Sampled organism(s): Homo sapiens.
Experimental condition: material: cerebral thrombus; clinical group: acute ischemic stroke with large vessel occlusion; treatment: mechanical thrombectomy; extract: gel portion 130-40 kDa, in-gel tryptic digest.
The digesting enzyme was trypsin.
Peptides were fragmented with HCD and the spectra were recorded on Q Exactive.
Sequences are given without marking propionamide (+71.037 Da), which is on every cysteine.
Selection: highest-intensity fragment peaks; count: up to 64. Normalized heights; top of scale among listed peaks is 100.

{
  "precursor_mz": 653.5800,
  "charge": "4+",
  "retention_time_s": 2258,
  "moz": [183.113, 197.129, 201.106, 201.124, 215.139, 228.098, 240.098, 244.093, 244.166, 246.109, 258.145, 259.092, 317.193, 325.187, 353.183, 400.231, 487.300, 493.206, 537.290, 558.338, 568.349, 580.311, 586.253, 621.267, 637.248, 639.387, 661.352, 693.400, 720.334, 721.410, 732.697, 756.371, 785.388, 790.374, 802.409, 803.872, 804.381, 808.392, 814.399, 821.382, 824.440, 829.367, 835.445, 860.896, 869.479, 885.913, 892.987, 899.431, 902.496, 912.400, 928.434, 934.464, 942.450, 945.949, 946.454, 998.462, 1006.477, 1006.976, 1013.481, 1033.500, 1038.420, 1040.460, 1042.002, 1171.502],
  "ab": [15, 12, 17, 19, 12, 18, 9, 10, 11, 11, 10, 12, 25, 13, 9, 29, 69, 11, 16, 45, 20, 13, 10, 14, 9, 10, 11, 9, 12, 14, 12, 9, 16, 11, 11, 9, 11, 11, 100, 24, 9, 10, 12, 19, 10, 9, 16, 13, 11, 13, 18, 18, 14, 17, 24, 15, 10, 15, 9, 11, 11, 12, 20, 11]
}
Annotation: 317.193 -> y3 +AAR, 487.300 -> y5 +GI, 558.338 -> y6 +A, 721.410 -> y7 +Y, 835.445 -> y8 +N, 829.367 -> y16++, 885.913 -> y17++ +L, 942.450 -> y18++ +L, 1006.477 -> y19++ +Q, 1042.002 -> y20++ +A, 258.145 -> b3 +AVS, 1033.500 -> y20-NH3++, 824.440 -> b9-NH3, 228.098 -> internal SSA-H2O, 246.109 -> internal SSA, 1006.976 -> y19++ 13C
Interpretation: AVSSAIAQLLGEVAQGNENYAGIAAR with a potassium ion in place of a proton (+37.956 Da) (unlocalised)
Reliability: 0.40
Alternative assignments: none close